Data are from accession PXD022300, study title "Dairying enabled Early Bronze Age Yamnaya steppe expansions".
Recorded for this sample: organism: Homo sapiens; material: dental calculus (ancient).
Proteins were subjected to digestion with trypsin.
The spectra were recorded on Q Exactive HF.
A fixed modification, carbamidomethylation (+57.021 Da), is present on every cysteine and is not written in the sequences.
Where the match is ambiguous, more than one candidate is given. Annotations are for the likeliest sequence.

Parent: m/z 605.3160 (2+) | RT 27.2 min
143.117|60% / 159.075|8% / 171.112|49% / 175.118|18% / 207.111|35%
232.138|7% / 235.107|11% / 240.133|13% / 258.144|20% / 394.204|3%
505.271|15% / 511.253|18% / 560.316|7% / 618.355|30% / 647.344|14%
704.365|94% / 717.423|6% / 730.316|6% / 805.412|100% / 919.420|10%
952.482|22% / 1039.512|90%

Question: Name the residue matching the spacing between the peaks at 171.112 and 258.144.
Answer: The separation is 87.032, consistent with serine (S) at residue mass 87.032.

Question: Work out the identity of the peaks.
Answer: a2 (143.117), int(TG) (159.075), b2 (171.112), y1 (175.118), int(SF-28) (207.111), y2 (232.138), int(SF) (235.107), b3-18 (240.133), b3 (258.144), y8-18(2+) (394.204), y10-18(2+) (511.253), y5 (560.316), y6 (647.344), y7 (704.365), y8 (805.412), y9 (952.482), y10 (1039.512)

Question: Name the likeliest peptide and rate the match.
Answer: AVSFTGSTQVGR (confidence 0.99)

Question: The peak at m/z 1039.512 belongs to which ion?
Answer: Peak at m/z 1039.512, assigned y10: the last 10 residues (SFTGSTQVGR), charge 1+.

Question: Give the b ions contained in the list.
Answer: b2 and b3.

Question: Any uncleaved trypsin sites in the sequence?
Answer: Zero.